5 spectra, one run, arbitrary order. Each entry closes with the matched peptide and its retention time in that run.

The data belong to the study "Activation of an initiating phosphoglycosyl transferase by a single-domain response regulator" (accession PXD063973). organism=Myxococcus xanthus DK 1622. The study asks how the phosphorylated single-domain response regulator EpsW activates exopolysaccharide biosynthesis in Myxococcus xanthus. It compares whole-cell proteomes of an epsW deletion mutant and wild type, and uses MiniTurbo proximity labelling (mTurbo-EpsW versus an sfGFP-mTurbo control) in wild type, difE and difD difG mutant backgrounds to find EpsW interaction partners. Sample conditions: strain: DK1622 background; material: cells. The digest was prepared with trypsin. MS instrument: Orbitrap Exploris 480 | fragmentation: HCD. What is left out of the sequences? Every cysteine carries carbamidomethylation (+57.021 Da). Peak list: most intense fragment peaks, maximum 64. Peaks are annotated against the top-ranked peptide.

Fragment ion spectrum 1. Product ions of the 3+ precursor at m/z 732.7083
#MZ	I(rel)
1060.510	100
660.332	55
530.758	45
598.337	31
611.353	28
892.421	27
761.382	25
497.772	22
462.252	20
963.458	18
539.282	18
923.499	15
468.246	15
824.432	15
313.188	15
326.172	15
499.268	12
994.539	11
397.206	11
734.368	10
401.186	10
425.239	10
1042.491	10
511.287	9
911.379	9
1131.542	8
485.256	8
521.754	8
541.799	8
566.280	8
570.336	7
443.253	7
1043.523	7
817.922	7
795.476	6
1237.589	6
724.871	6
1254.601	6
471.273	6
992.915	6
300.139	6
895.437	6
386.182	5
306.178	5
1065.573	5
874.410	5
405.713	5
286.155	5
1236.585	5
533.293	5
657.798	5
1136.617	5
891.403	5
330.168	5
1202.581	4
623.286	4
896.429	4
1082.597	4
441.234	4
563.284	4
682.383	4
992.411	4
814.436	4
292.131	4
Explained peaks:
286.155	int WV
300.139	int PAM
313.188	b3
326.172	int VPE
386.182	int AQW
397.206	int PEVA
401.186	int PAMT
425.239	int VPEV
468.246	int PEVAA
471.273	a4
499.268	b4
521.754	y11-H2O++
530.758	y11++
539.282	int PEVAAA
563.284	y6
566.280	y12++
598.337	b5
660.332	y7
761.382	y8
824.432	b7
874.410	y9-H2O
892.421	y9
923.499	b8
963.458	y10
994.539	b9
1042.491	y11-H2O
1060.510	y11
1065.573	b10
1131.542	y12
1136.617	b11
1202.581	y13
Top candidate: IAQWVPEVAAAPAMTPSQGGSK
Assignment confidence: 99%
RT (min): 28.8

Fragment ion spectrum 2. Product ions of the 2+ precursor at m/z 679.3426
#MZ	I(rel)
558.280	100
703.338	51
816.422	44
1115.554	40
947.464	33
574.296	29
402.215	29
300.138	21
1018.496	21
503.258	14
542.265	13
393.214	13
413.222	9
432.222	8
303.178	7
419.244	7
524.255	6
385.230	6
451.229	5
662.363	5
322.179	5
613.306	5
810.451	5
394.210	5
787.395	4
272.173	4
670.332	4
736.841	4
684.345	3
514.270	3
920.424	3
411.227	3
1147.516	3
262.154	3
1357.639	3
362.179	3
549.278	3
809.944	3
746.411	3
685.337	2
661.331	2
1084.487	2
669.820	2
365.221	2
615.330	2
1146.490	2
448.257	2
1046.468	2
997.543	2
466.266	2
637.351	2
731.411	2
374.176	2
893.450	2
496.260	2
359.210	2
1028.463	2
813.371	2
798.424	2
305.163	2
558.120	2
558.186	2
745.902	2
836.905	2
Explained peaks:
300.138	int PAM
303.178	y3
322.179	b3-H2O
374.176	int MLE
393.214	b4-H2O
411.227	b4
413.222	int LPAM
432.222	y4
503.258	y5
514.270	a5
524.255	b5-H2O
542.265	b5
549.278	y11-H2O++
558.280	y11++
574.296	y6
613.306	int PAMLEA
703.338	y7
816.422	y8
947.464	y9
1018.496	y10
1115.554	y11
Top candidate: ELPAMLEAAEAGR
Assignment confidence: 99%
RT (min): 27.2

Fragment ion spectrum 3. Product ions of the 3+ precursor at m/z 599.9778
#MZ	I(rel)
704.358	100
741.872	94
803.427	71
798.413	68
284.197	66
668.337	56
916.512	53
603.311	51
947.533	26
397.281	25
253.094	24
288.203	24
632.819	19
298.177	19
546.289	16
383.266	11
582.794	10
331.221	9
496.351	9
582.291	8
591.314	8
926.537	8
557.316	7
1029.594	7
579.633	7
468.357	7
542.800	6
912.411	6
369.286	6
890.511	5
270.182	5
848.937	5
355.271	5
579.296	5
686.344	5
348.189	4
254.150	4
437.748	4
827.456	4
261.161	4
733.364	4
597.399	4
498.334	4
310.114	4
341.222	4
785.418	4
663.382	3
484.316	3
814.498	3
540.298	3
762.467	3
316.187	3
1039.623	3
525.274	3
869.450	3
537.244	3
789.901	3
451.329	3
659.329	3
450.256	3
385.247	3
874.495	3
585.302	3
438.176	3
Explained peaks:
298.177	b3-H2O
316.187	b3
331.221	y2
525.274	y8++
557.316	y4
582.291	y9++
582.794	y9++ isotope
632.819	y10++
659.329	y11-H2O++
668.337	y11++
733.364	y12-NH3++
741.872	y12++
789.901	y13-NH3++
798.413	y13++
848.937	y14++
869.450	y7-NH3
Top candidate: TTLFATNYSLEPERR
Assignment confidence: 99%
RT (min): 24.2

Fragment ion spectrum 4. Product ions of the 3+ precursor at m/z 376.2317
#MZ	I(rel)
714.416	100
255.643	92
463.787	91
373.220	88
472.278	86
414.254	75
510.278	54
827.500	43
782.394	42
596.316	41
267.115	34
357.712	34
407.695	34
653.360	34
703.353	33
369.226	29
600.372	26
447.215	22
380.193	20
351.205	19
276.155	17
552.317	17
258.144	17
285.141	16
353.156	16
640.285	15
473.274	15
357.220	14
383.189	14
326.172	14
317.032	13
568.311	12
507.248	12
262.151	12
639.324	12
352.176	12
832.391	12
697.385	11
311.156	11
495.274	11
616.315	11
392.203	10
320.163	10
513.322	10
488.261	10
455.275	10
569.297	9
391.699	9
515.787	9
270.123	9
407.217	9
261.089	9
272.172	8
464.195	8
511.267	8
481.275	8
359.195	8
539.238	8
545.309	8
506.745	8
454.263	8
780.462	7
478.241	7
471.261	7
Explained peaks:
258.144	y2-H2O
276.155	y2
326.172	int PVE
357.712	y6++
414.254	y7++
454.263	y4-H2O
455.275	y8-NH3++
463.787	y8++
472.278	y4
513.322	y9++
600.372	y5
697.385	y6-NH3
714.416	y6
827.500	y7
Top candidate: TVVLNKPVEK
Assignment confidence: 99%
Looks chimeric with: YMESGAHFGK, charge 3, m/z 376.17; its peaks: y3 351.205, y4 488.261, y7 703.353, y8 832.391
RT (min): 12.0

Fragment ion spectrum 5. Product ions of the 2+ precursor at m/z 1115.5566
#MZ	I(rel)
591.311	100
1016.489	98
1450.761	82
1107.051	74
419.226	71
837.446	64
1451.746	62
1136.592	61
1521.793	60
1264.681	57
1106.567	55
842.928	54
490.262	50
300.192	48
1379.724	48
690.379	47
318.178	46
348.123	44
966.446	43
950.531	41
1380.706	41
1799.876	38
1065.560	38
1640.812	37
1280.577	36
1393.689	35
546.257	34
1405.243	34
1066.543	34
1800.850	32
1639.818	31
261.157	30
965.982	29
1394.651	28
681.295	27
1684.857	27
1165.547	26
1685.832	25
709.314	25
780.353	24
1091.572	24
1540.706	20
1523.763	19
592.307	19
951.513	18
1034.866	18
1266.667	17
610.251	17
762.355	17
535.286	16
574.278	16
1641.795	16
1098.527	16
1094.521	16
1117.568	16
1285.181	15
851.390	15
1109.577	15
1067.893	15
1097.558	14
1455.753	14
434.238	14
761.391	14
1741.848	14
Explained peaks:
261.157	y2
300.192	b3
318.178	y3
348.123	int TMD
419.226	y4
490.262	y5
546.257	b5
574.278	y6-NH3
591.311	y6
690.379	y7
709.314	b6
761.391	y15++
762.355	b7-H2O
780.353	b7
837.446	y8
842.928	y16++
851.390	b8
950.531	y9
965.982	y18++
1016.489	y19++
1065.560	y10
1094.521	b10
1106.567	p-H2O++
1107.051	p-NH3++
1136.592	y11
1165.547	b11
1264.681	y12
1280.577	b12
1379.724	y13
1393.689	b13
1450.761	y14
1521.793	y15
1540.706	b14
1639.818	b15
1640.812	b15 isotope
1684.857	y16
1799.876	y17
Top candidate: VVTMDYAADKADIFVTATGNK
Assignment confidence: 99%
RT (min): 27.0